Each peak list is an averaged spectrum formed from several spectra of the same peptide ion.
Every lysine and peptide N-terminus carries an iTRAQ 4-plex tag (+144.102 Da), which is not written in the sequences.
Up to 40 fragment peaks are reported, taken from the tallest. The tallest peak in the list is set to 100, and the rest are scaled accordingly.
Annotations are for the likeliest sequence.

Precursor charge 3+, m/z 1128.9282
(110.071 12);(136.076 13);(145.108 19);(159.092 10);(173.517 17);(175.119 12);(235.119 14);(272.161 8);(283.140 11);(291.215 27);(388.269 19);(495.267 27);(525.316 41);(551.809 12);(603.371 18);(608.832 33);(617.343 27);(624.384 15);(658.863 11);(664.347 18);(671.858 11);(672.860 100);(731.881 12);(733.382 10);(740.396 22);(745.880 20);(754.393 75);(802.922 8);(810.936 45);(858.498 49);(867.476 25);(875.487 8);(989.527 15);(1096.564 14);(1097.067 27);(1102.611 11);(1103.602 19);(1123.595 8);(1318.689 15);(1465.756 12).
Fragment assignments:
ion	m/z
y1 +K	291.215
y3 +SF	525.316
y4 +V	624.384
y6 +PH	858.498
y9 +SGT	1103.602
y11 +SQ	1318.689
y12 +F	1465.756
y12^2	733.382
b3 +KAD	603.371
b6 +NSA	875.487
b7 +N	989.527
b7^2	495.267
b8 +L	1102.611
b8^2	551.809
b9^2 +N	608.832
b10^2 +Q	672.860
b11^2 +Y	754.393
b12^2 +L	810.936
b13^2 +L	867.476
b10-NH3^2	664.347
b11-NH3^2	745.880
int. PH	235.119
imm. H	110.071
imm. Y	136.076
imm. W	159.092
tag ion	145.108
Leading candidate: KADNSANLNQYLLWFSQSGTPHVSFK
Probability correct: 99%
Not ruled out: n/a
Calculated mass: 3383.7628 Da; From protein: Aminopeptidase N (M1AAP, O96935); Organism: Plasmodium falciparum

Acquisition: Species: Plasmodium falciparum. Fragmentation type: HCD.